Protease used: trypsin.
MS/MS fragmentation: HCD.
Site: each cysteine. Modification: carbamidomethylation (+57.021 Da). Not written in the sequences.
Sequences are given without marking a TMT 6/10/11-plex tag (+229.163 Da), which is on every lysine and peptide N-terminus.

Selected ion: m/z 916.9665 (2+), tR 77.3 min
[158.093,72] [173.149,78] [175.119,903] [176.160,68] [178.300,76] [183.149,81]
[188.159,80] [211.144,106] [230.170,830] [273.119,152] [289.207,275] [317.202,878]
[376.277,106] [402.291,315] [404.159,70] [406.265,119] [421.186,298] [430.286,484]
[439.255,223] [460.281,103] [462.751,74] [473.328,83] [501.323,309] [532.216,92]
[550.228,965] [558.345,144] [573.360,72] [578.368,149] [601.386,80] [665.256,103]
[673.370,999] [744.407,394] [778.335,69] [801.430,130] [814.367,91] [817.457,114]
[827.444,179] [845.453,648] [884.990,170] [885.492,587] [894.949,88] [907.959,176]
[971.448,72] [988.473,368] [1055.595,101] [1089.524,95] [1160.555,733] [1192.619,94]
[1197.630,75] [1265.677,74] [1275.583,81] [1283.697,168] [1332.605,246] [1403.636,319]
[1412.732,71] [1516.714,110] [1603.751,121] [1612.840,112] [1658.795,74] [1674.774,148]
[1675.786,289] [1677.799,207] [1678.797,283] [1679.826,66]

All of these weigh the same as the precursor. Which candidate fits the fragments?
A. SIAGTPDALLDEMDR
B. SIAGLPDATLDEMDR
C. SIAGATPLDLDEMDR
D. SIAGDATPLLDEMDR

D, that is, SIAGDATPLLDEMDR. b and y ion matches: 17 for A, 17 for B, 17 for C and 23 for D.

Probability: 99%
Ions assigned:
b5: 673.370
y4: 550.228
y1: 175.119
b1: 317.202
tag ion: 230.170
y10: 1160.555
b7: 845.453
b2: 430.286
b6: 744.407
y8: 988.473
y13: 1403.636
a2: 402.291
b3: 501.323
y3: 421.186
a1: 289.207
y12: 1332.605
internal PLLD: 439.255
b7-H2O: 827.444
p-H2O 2+: 907.959
b11: 1283.697
y2-NH3: 273.119
b4: 558.345
a7: 817.457
y14: 1516.714
internal PL: 211.144
y5: 665.256
b9: 1055.595
y9: 1089.524
y4-H2O: 532.216
a3: 473.328
y11: 1275.583
internal PL-CO: 183.149
b11-H2O: 1265.677
b14: 1658.795
y1-NH3: 158.093
y8-NH3: 971.448
b12: 1412.732
y3-NH3: 404.159
y6: 778.335